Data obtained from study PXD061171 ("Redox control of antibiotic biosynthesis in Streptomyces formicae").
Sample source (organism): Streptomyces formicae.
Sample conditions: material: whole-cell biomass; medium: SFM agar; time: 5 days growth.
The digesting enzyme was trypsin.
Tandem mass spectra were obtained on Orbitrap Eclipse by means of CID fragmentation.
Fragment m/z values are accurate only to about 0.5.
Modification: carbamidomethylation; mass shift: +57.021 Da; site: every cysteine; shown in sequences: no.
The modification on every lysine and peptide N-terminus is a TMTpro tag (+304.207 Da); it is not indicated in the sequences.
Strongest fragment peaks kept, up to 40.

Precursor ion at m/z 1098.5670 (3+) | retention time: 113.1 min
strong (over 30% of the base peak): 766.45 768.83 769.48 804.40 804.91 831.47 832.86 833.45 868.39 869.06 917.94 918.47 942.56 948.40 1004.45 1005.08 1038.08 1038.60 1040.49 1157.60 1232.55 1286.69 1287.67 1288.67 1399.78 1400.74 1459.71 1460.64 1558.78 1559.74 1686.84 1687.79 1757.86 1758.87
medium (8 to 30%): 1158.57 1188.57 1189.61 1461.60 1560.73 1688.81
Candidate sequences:
* NAIYYLDELHAGAVGDVLEDLTAELER 99%
PTMs: only the fixed ones | Elemental formula: C140[13C]7H230N34[15N]2O49 | Calculated monoisotopic mass: 3292.6788 Da | Error: +0.1 ppm | Matched intensity: 57% | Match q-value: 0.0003 | Measured neutral mass: 3292.679 Da | Residues the ladder does not order: N1-Y4, Y5-D7, G15-D16, L18-D20, L21-R27
Ions assigned:
| m/z | ion |
|---|---|
| 766.45 | b4 |
| 768.83 | b10^2 |
| 804.40 | b11^2 |
| 831.47 | y7 |
| 832.86 | b12^2 |
| 868.39 | b13^2 |
| 918.47 | b14^2 |
| 948.40 | y18^2 |
| 1004.45 | y19^2 or b16^2 |
| 1157.60 | b7 |
| 1158.57 | b7 13C |
| 1188.57 | y10 |
| 1232.55 | b20^2 |
| 1286.69 | b8 |
| 1287.67 | y11 |
| 1399.78 | b9 |
| 1400.74 | b9 13C |
| 1459.71 | y13 |
| 1460.64 | y13 13C |
| 1558.78 | y14 |
| 1686.84 | y16 |
| 1757.86 | y17 |